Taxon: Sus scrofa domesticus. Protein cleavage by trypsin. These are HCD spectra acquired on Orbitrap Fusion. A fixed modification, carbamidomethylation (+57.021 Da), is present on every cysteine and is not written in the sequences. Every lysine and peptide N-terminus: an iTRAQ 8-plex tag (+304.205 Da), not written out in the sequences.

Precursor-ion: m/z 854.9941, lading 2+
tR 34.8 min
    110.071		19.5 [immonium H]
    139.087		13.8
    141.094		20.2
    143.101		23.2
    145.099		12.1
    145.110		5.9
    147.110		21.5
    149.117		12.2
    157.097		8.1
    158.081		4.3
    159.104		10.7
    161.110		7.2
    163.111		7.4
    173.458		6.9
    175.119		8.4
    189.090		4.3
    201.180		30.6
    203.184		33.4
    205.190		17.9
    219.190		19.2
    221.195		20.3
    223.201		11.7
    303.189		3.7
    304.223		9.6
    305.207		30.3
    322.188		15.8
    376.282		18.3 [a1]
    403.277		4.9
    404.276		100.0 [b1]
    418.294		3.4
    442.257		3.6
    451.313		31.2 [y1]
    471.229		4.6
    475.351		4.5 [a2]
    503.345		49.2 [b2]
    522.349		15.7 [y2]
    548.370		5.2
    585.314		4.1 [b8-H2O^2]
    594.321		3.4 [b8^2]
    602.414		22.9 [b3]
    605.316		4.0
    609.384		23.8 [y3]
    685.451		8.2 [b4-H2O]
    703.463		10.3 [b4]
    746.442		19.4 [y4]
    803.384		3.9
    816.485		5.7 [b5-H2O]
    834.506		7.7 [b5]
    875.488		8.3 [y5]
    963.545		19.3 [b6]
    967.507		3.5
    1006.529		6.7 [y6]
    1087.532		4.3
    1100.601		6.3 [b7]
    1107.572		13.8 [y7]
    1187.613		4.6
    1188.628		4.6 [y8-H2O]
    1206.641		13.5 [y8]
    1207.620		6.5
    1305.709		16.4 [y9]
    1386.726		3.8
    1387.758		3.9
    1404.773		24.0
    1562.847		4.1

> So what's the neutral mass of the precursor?
Neutral mass: 1707.974 Da; formula: (m/z − 1.00728) × 2.

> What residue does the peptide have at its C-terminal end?
Lysine (K).

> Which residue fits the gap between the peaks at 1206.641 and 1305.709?
The observed gap, 99.068, agrees with the residue mass of valine (V), 99.068.

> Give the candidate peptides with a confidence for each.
{"VVVTMEHSAK": "very high"}

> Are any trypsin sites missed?
No site was missed.

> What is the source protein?
Succinyl-CoA:3-ketoacid coenzyme A transferase 1, mitochondrial (OXCT1, Q29551), residues 437 to 446 (not unique: other genes encoding it, 17).

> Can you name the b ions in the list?
b1, b2, b3, b4, b5, b6, b7 and b8.